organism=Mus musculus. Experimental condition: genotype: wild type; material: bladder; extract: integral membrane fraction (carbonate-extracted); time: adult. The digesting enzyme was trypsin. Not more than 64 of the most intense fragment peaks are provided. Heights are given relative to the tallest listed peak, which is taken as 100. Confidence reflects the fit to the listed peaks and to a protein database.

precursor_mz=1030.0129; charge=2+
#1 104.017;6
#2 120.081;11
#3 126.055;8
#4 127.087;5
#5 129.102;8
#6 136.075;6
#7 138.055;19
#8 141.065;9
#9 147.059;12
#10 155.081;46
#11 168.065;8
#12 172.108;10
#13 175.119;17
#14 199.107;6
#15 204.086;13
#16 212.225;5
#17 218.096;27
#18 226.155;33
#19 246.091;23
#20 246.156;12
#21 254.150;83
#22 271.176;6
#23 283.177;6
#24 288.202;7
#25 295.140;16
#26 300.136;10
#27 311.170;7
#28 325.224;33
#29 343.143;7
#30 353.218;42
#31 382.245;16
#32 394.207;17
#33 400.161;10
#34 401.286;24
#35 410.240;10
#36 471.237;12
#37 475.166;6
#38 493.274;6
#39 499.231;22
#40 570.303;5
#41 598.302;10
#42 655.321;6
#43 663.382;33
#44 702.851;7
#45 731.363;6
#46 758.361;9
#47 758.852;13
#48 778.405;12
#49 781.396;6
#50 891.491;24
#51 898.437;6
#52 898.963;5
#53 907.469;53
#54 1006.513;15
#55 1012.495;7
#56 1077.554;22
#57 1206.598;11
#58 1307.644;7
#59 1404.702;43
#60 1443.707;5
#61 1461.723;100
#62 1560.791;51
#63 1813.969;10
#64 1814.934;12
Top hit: C(+71.04)APGVVGPTEADIDFDIIR
How sure: leaning, 70%
Marked peaks:
120.08 immonium F
127.09 PG-28 internal
147.06 a1
155.08 PG internal
175.12 y1
199.11 PT internal
218.10 a2
246.09 b2
254.15 PGV internal
271.18 y2-17
288.20 y2
343.14 b3
353.22 PGVV internal
400.16 b4
401.29 y3
410.24 PGVVG internal
471.24 a5
499.23 b5
570.30 a6
598.30 b6
655.32 b7
663.38 y5
702.85 y12^2
731.36 y13^2
778.41 y6
891.49 y7
898.96 y17-17^2
907.47 y17^2
1006.51 y8
1077.55 y9
1206.60 y10
1307.64 y11
1404.70 y12
1443.71 y13-18
1461.72 y13
1560.79 y14